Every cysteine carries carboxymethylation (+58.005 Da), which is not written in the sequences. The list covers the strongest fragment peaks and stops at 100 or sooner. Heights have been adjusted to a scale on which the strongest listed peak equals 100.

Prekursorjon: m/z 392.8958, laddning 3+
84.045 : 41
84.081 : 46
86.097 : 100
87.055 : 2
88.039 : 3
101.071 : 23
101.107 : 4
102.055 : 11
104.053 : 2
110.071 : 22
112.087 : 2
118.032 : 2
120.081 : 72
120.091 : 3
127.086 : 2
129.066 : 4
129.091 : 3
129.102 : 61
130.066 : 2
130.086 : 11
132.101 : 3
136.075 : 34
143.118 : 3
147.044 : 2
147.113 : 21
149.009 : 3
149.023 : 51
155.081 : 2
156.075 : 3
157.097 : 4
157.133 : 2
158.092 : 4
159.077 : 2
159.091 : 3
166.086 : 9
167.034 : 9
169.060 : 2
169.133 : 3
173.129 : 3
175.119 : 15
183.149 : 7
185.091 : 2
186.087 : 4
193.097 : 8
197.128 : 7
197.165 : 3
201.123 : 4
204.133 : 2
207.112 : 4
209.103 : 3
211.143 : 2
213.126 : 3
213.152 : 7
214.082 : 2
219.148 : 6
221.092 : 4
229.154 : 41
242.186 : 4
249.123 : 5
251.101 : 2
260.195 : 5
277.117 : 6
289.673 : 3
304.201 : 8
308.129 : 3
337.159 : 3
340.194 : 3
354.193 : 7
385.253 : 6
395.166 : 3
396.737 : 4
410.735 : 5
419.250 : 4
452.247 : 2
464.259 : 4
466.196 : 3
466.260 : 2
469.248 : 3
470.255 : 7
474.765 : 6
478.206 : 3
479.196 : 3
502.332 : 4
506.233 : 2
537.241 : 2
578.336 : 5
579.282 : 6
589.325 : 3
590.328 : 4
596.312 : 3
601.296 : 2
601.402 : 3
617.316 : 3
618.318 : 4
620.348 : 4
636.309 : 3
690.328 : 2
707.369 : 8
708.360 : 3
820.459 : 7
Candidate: KLAAGHELQPL, probability 0.65
Precursor neutral mass: 1175.666 Da
Fragment ions: y1 +L at 132.10, y2 +P at 229.15, b2 +KL at 242.19, b6 at 578.34, b6^2 at 289.67, b7^2 +E at 354.19, b8 +L at 820.46, b8^2 at 410.74, b9^2 +Q at 474.77, y2-18 at 211.14, a1 at 101.11, int(AAGH) at 337.16, int(AGHE) at 395.17, imm. E-18 at 84.05, imm. K-17 at 84.08, imm. L/I at 86.10, imm. Q at 101.07, imm. E at 102.06, imm. H at 110.07

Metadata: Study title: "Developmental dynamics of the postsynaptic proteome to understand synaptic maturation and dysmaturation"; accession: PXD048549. Species in the dataset: Callithrix jacchus and Mus musculus. Conditions of this sample: health: normal; time: adult; extract: postsynaptic density fraction. Digestion enzyme: trypsin. MS instrument: Q Exactive HF-X | fragmentation: HCD.